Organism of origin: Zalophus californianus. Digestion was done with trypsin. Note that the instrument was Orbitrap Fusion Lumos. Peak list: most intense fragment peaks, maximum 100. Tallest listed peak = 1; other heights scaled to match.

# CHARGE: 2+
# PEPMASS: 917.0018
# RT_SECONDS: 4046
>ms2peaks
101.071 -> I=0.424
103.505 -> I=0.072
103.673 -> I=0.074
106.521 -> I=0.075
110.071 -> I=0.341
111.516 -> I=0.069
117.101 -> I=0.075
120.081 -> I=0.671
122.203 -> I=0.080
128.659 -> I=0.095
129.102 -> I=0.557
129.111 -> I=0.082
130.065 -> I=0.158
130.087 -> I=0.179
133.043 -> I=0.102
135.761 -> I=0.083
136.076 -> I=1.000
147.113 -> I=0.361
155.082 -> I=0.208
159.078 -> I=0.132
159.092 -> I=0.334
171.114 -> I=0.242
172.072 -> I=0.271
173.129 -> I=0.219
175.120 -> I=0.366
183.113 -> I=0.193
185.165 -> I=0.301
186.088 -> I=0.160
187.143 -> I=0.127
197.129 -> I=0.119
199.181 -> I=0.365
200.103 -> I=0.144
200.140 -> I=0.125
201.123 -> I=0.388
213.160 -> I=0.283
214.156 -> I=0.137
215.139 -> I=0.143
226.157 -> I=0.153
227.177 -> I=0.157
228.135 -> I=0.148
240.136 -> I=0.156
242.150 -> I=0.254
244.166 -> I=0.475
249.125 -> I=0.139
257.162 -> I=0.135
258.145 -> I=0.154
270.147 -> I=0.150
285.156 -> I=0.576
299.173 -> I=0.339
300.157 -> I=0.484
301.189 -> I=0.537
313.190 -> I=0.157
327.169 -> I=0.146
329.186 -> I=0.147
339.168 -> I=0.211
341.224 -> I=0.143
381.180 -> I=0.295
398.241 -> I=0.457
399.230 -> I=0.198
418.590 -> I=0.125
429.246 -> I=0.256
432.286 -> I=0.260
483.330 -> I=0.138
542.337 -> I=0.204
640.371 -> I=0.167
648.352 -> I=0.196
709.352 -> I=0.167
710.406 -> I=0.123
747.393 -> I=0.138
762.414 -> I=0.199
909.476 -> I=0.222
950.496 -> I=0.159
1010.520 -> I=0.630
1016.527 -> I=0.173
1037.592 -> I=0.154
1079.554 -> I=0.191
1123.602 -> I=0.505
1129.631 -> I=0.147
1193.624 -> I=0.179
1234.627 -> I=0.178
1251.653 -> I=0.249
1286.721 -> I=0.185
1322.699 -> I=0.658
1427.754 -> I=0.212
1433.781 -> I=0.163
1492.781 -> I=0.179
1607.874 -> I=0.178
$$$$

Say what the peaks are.
- 101.07: imm Q
- 120.08: imm F
- 129.10: y1-H2O
- 130.09: y1-NH3
- 147.11: y1
- 199.18: a2
- 227.18: b2
- 242.15: internal GIA
- 285.16: internal ING
- 313.19: internal IAQ
- 341.22: b3
- 398.24: b4
- 432.29: y4
- 648.35: y6
- 710.41: b7
- 762.41: y7
- 909.48: y8
- 1010.52: y9
- 1123.60: y10
- 1234.63: y11-NH3
- 1251.65: y11
- 1322.70: y12
- 1492.78: y14

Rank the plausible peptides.
LINGIAQITFNSETAIK
Est. probability: 0.90
Close rivals: none in contention

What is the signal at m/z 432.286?
m/z 432.286 is y4: the last 4 residues (TAIK), charge 1+.

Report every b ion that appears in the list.
b2, b3, b4 and b7.

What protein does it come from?
Complement C5 (C5, A0A6J2EZS2), residues 292 to 308.